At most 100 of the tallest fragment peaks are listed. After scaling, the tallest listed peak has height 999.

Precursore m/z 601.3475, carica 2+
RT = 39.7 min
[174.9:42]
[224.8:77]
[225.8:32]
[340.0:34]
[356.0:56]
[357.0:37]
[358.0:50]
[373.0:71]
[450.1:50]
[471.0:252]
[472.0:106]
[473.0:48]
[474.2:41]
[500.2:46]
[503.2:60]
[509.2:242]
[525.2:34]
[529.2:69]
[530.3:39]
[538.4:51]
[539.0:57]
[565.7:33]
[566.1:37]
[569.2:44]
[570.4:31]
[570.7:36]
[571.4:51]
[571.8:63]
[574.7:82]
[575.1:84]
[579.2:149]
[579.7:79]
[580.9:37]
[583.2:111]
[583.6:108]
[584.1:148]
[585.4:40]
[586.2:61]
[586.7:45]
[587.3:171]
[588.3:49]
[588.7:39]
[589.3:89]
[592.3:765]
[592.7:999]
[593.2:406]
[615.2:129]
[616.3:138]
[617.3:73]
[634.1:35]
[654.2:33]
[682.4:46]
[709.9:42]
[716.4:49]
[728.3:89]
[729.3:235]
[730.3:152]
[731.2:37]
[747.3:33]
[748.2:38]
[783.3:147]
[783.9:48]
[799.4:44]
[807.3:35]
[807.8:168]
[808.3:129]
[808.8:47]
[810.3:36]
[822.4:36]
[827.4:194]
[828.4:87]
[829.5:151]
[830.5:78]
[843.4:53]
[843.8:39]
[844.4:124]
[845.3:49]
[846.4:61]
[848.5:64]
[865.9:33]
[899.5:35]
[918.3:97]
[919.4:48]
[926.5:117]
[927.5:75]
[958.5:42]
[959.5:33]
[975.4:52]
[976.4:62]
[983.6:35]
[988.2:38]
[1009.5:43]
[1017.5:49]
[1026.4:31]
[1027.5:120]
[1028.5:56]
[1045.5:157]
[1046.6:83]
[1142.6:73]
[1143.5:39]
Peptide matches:
#1 RSELELVVTR 99%
PTMs: none
Calculated monoisotopic mass: 1200.6826 Da
Precursor mass error: -1.8 ppm
Backbone bonds with an ion: 9 of 9
Measured neutral mass: 1200.680 Da
Stretches of unproven order: none
Fragment annotation:
592.7,prec-H2O 2+
827.4,b7
587.3,y5
1045.5,y9
829.5,y7
615.2,b5
1027.5,b9
926.5,b8
728.3,b6
828.4,b7 isotope
1046.6,y9 isotope
830.5,y7 isotope
927.5,b8 isotope
373.0,b3
588.3,y5 isotope
716.4,y6
799.4,a7
1009.5,b9-H2O
958.5,y8
810.3,b7-NH3

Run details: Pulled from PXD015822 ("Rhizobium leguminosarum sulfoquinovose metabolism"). The sample was prepared from Rhizobium cf. leguminosarum. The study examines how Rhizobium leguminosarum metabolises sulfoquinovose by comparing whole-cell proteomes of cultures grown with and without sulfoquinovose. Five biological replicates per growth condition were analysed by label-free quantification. The sample: material: whole cell lysate; treatment: sulfoquinovose. Proteins were subjected to digestion with trypsin. The fragmentation method was CID, and the measurements were made on LTQ Orbitrap Elite. Fragment masses are of low resolution, good to about 0.5 m/z.